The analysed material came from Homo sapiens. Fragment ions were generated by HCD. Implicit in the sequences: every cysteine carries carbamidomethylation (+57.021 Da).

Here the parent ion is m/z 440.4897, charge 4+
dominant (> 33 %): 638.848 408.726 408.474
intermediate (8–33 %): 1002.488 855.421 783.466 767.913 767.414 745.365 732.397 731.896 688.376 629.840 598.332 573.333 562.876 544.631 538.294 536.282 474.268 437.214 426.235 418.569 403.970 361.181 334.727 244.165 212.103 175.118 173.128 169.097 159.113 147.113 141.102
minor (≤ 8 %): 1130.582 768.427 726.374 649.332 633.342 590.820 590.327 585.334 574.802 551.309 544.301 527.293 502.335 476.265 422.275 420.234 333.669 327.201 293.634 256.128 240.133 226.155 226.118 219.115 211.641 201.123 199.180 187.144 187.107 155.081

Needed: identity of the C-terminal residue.
Lysine, symbol K.

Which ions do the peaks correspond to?
| m/z | ion |
|---|---|
| 147.113 | y1 +K |
| 422.275 | y3 +FK |
| 211.641 | y3(2+) |
| 590.327 | y9(2+) |
| 638.848 | y10(2+) +P |
| 426.235 | y10(3+) |
| 688.376 | y11(2+) +V |
| 731.896 | y12(2+) +S |
| 767.414 | y13(2+) +A |
| 544.301 | y14(3+) +P |
| 408.474 | y14(4+) |
| 226.118 | b3 +AGP |
| 629.840 | y10-H2O(2+) |
| 256.128 | internal PAS |
| 726.374 | internal PLRTEE |
| 408.726 | y14(4+) M+1 |
| 544.631 | y14(3+) M+1 |
| 732.397 | y12(2+) M+1 |
| 767.913 | y13(2+) M+1 |

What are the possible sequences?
{"AGPASVPLRTEEEFKK": 0.99}